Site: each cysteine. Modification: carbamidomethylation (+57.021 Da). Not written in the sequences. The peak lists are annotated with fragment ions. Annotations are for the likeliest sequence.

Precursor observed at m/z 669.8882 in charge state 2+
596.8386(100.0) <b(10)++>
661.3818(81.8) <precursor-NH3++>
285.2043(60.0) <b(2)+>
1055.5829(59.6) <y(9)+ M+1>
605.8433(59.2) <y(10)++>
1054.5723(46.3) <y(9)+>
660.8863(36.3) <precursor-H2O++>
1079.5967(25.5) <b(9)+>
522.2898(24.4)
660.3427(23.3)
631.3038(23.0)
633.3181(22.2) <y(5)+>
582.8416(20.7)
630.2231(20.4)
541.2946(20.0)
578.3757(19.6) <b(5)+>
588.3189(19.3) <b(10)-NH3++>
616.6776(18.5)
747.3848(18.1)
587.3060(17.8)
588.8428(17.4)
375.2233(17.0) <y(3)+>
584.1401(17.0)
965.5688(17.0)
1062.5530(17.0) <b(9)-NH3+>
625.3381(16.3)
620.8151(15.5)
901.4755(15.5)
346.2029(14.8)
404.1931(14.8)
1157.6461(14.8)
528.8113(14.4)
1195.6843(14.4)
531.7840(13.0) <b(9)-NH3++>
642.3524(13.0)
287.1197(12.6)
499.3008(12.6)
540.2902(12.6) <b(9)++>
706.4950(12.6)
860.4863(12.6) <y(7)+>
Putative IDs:
1. KRPPVKEEDLK (high)
Modified residues: none; Calculated mass: 1337.7667 Da; Precursor error: -3.6 ppm; Bond coverage: 8 of 10; Neutral mass: 1337.762 Da; Order taken from the database: none

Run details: Sample from Ovis aries. The digesting enzyme was trypsin. Data were collected on timsTOF Pro.